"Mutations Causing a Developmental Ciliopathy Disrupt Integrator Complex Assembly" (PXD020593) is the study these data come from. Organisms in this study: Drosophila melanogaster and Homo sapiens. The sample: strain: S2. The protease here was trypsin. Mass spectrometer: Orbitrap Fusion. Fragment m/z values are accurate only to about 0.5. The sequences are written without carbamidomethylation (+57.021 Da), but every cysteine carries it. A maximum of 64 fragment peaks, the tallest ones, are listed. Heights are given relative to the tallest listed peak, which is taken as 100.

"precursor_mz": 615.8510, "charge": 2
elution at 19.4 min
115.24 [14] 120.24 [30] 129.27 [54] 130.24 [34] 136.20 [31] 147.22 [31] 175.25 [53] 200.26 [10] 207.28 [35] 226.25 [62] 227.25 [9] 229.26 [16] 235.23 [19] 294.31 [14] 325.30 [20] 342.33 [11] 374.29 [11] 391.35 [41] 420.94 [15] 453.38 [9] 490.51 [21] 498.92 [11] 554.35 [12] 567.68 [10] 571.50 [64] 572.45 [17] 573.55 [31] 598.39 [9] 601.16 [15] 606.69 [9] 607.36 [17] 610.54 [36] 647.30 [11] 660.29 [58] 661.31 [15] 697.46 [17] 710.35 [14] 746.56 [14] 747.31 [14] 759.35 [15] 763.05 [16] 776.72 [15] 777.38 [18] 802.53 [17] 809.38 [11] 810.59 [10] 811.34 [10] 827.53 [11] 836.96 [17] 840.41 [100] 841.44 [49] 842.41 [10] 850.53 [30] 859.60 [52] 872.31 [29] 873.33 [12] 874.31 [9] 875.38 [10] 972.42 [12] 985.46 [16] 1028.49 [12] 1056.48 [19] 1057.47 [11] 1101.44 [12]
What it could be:
  SFRPGDVILAR (prob. 99%)
Calculated mass: 1229.6881 Da; Explained intensity: 46%; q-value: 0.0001; From protein: Csl4 (Csl4, Q9VKJ4); Location: 125-135; Species: Drosophila melanogaster; Residues the ladder does not order: S1-F2, P4-D6
Peak annotations:
y1: 175.25
y5: 571.50
y8: 840.41
y8^2: 420.94
y9^2: 498.92
b2: 235.23
b3: 391.35
b6: 660.29
b7: 759.35
b8: 872.31
b9: 985.46
b10: 1056.48
y2-17: 229.26
y3-17: 342.33
b3-17: 374.29
a2: 207.28
precursor-18^2: 606.69
Imm-F: 120.24
y5 isotope: 572.45
b6 isotope: 661.31
y8 isotope: 841.44
b8 isotope: 873.33
b10 isotope: 1057.47